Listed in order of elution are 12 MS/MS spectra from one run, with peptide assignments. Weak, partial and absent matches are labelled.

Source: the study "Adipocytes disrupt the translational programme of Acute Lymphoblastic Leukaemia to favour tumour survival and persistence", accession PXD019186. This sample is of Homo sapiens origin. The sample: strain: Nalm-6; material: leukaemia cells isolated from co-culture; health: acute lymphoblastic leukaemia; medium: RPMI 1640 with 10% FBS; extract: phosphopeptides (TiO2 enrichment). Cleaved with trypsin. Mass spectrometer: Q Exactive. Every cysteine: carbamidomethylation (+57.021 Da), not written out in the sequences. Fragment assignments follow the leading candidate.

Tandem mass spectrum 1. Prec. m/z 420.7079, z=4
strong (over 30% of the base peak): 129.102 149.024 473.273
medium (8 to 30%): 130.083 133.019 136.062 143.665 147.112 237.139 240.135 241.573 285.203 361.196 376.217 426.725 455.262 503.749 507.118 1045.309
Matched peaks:
y1 +K: 147.112
y3 +TQ: 376.217
y4 +P: 473.273
y4^2: 237.139
b2 +RK: 285.203
y1-18: 129.102
y4-18: 455.262
Candidate peptides: {"RKPSNAS[Phospho]EKEPTQK": 0.45, "RKPS[Phospho]NASEKEPTQK": 0.45}
The fragments leave the site open.

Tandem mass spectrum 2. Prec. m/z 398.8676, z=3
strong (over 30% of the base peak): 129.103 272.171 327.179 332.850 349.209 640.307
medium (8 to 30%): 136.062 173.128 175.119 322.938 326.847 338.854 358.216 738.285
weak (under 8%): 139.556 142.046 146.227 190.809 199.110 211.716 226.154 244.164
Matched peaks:
y1 +R: 175.119
y2 +P: 272.171
y6: 738.285
y6-98: 640.307
b2-17: 199.110
Candidate peptides: {"KSIKPSDS[Phospho]PR": 0.80, "KSIKPS[Phospho]DSPR": 0.05}
The fragments leave the site open.

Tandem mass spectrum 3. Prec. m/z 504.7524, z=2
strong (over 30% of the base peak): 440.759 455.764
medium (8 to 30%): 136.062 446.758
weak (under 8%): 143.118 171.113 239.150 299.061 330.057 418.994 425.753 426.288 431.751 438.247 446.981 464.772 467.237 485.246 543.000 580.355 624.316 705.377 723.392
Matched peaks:
b2 +GL: 171.113
b4 +VR: 426.288
b6 +PG: 580.355
y5-98: 485.246
y8-18^2: 467.237
a2: 143.118
precursor-98^2: 455.764
Candidate peptides: {"GLVRPGS[Phospho]SR": 0.50, "GLVRPGSS[Phospho]R": 0.35}
The fragments leave the site open.

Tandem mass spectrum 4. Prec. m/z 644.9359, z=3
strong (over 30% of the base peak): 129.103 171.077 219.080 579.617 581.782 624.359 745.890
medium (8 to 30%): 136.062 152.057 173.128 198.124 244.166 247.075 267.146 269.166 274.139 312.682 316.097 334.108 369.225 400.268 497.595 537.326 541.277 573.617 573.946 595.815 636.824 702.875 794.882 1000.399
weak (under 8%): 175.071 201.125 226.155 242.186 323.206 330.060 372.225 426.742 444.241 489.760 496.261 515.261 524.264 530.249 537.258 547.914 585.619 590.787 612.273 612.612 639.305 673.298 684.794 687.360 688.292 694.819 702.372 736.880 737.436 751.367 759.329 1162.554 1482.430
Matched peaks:
y2 +PK: 244.166
y3 +R: 400.268
y4 +H: 537.326
y4^2: 269.166
y5 +S: 624.359
y5^2: 312.682
y6 +L: 737.436
y6^2: 369.225
y7^2 +D: 426.742
b2 +DM: 247.075
b3 +S: 334.108
y1-18: 129.103
y2-18: 226.155
y9-98^2: 489.760
y12-98^2: 694.819
y13-98^2: 751.367
y14-98^2: 794.882
b3-18: 316.097
b7-98: 759.329
a2: 219.080
precursor-98^3: 612.273
precursor-98^3 M+1: 612.612
Candidate peptides: {"DMSLKDS[Phospho]GS[Phospho]DLSHRPK": 0.95}
Theoretical neutral mass: 1931.7850 Da
Mass error: +0.5 ppm
Cleavages seen: 8 of 15

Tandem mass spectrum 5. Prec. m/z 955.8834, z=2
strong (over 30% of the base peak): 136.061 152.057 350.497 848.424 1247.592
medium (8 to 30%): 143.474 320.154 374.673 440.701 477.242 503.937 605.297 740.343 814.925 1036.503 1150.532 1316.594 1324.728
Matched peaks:
y4: 477.242
y5 +Q: 605.297
y8 +GSV: 848.424
y10 +ST: 1036.503
y11 +N: 1150.532
y12 +P: 1247.592
y13-98: 1316.594
y14-98^2: 740.343
Candidate peptides: {"MSDYS[Phospho]PNSTGSVQNTSR": 0.90, "MS[Phospho]DYSPNSTGSVQNTSR": 0.05}
The fragments leave the site open.
Theoretical neutral mass: 1909.7513 Da
Mass error: +0.5 ppm
Cleavages seen: 6 of 16

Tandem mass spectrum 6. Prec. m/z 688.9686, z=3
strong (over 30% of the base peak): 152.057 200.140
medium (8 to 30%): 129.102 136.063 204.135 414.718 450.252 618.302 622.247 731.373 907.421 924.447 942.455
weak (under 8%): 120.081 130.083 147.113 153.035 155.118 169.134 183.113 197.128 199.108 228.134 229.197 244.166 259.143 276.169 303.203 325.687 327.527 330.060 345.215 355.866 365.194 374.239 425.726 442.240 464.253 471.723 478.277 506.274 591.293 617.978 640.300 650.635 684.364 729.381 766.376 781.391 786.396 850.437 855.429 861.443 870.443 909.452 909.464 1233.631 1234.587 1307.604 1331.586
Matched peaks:
y1 +K: 147.113
y2 +G: 204.135
y3 +V: 303.203
y4 +A: 374.239
y7 +PEE: 729.381
y7^2: 365.194
y8 +G: 786.396
b2 +KF: 276.169
y1-18: 129.102
y9-98: 855.429
y10-98: 942.455
y10-98^2: 471.723
b2-17: 259.143
b6-98: 731.373
b7-98^2: 414.718
b8-98^2: 464.253
internal AVG: 228.134
imm(F): 120.081
Candidate peptides: {"KFS[Phospho]KEEPVSS[Phospho]GPEEAVGK": 0.80, "KFS[Phospho]KEEPVS[Phospho]SGPEEAVGK": 0.15}
The fragments leave the site open.

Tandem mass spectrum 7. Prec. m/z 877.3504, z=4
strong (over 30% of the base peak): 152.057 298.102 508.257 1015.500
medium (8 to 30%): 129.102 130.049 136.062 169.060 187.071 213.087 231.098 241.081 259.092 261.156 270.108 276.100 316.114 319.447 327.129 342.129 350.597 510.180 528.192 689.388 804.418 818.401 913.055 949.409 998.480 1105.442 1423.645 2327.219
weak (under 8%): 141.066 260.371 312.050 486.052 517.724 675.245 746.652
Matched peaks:
y2 +NK: 261.156
y6: 689.388
y7 +D: 804.418
y9 +PN: 1015.500
y9^2: 508.257
b2 +EG: 187.071
b3 +E: 316.114
b6 +ETE: 675.245
y1-18: 129.102
y9-17: 998.480
b2-18: 169.060
b3-18: 298.102
b5-18: 528.192
internal ET-18: 213.087
internal ET: 231.098
internal EE-18: 241.081
internal EE: 259.092
internal PND: 327.129
Candidate peptides: {"EGEETEGS[Phospho]EEDDKENDKTEEMPNDSVLENK": 0.35, "EGEETEGSEEDDKENDKT[Phospho]EEMPNDSVLENK": 0.20}
The fragments leave the site open.

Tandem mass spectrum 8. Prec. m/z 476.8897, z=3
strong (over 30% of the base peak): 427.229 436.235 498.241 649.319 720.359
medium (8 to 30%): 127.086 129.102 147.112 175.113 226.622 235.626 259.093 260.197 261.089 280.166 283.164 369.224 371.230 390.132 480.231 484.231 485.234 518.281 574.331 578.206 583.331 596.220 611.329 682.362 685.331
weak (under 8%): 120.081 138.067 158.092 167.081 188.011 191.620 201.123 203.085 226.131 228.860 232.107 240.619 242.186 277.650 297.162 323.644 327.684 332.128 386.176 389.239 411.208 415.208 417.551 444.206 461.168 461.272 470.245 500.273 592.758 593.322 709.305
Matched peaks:
y1 +K: 147.112
y2 +L: 260.197
y3 +E: 389.239
y4 +E: 518.281
y5 +M: 649.319
y6 +A: 720.359
b5: 596.220
b6 +L: 709.305
y1-18: 129.102
y2-18: 242.186
y3-18: 371.230
y4-18: 500.273
b2-98: 226.131
b4-98: 411.208
b5-98: 498.241
b5-18: 578.206
b6-98: 611.329
b7-98: 682.362
internal AME: 332.128
internal MEE: 390.132
internal AMEE: 461.168
Candidate peptides: {"S[Phospho]RQGSLAMEELK": 0.98}
Theoretical neutral mass: 1427.6480 Da
Mass error: -0.5 ppm
Cleavages seen: 7 of 11

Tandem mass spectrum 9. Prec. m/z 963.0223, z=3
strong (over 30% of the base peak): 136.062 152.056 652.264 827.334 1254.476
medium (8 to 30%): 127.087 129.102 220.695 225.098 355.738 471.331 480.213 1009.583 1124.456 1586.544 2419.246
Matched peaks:
y4: 480.213
y6 +GD: 652.264
y10: 1124.456
b2 +SH: 225.098
b7: 827.334
y1-18: 129.102
b12-98: 1254.476
Candidate peptides: {"SHEMENVDS[Phospho]GEGPANEDEDIGDDSMK": 0.60}

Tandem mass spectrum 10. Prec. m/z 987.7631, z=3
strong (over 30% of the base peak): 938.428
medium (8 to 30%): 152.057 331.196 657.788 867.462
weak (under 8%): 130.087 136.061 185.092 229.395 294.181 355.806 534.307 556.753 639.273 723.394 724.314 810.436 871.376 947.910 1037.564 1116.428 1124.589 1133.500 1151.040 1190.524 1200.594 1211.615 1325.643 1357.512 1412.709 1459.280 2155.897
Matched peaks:
y2 +FK: 294.181
y6: 723.394
y7 +S: 810.436
y8 +G: 867.462
y10 +VA: 1037.564
y11 +S: 1124.589
y12 +S: 1211.615
y15 +SGG: 1412.709
b4: 534.307
b9: 1116.428
y1-17: 130.087
b10-98: 1133.500
b11-98: 1190.524
b12-18: 1357.512
b12-98^2: 639.273
Candidate peptides: {"LTRYS[Phospho]QGDDDGSSSSGGSSVAGSQSTLFK": 0.80, "LT[Phospho]RYSQGDDDGSSSSGGSSVAGSQSTLFK": 0.10}
The fragments leave the site open.

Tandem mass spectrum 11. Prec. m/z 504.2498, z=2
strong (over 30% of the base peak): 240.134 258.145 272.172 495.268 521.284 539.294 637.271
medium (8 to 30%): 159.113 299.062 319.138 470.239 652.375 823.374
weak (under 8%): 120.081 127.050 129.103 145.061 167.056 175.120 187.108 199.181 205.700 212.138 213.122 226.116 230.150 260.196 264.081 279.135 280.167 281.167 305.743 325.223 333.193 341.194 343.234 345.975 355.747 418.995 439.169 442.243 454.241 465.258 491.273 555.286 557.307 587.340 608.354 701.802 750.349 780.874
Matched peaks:
y1 +R: 175.120
y2 +P: 272.172
y3 +S[Phospho]: 439.169
y5 +PT: 637.271
y5^2: 319.138
y6 +L: 750.349
b2 +GS: 145.061
b3 +L: 258.145
y3-98: 341.194
y4-98: 442.243
y5-98: 539.294
y6-98: 652.375
b2-18: 127.050
b3-18: 240.134
a3: 230.150
Candidate peptides: {"GSLLPTS[Phospho]PR": 0.99}
Theoretical neutral mass: 1006.4849 Da
Mass error: +0.2 ppm
Cleavages seen: 6 of 8

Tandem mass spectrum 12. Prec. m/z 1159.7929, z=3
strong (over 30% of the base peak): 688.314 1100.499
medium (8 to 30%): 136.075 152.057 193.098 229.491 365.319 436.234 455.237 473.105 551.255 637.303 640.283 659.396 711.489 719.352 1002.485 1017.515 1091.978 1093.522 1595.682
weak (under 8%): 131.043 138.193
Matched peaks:
y3 +FNR: 436.234
y4 +D: 551.255
y5 +H: 688.314
y8 +EYI: 1093.522
y12: 1595.682
y17^2: 1100.499
y17-17^2: 1091.978
a2: 193.098
imm(Y): 136.075
Candidate peptides: {"GYDS[Phospho]EDDTWEPEQHLVNCEEYIHDFNR": 0.30, "GYDSEDDT[Phospho]WEPEQHLVNCEEYIHDFNR": 0.15, "GY[Phospho]DSEDDTWEPEQHLVNCEEYIHDFNR": 0.15}
The fragments leave the site open.